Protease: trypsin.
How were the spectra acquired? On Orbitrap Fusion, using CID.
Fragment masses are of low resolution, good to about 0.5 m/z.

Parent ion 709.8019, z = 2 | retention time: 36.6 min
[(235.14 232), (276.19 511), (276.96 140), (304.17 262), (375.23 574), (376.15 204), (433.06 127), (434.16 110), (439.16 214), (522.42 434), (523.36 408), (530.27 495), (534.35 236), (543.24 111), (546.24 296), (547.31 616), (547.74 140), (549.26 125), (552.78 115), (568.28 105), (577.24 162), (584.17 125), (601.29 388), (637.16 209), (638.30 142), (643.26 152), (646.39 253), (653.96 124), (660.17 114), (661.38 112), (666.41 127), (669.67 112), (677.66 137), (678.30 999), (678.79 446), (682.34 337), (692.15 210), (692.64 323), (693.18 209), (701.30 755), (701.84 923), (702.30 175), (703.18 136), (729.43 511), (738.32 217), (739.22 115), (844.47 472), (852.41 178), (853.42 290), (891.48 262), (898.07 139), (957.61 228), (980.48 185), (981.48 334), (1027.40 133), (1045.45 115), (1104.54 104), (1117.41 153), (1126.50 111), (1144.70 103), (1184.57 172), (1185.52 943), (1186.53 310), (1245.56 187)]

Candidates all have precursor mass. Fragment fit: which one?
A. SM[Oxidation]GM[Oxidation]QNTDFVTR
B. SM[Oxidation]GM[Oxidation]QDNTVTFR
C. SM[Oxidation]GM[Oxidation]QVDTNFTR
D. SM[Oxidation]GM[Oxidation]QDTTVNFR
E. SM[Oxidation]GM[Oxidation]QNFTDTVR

Answer: A, SM[Oxidation]GM[Oxidation]QNTDFVTR. Counting the matched b and y ions gives 11 for A, 8 for B, 8 for C, 7 for D and 8 for E.

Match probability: 0.99
Fragment matches:
276.19  y2+ +TR
375.23  y3+ +V
522.42  y4+ +F
637.16  y5+ +D
738.32  y6+ +T
852.41  y7+ +N
980.48  y8+ +Q
1184.57  y10+ +GM[Oxidation]
666.41  y11++ +M[Oxidation]
235.14  b2+ +SM[Oxidation]
439.16  b4+ +GM[Oxidation]
549.26  b5-H2O+
1027.40  b9-NH3+
1126.50  b10-NH3+
376.15  y3+ iso1
739.22  y6+ iso1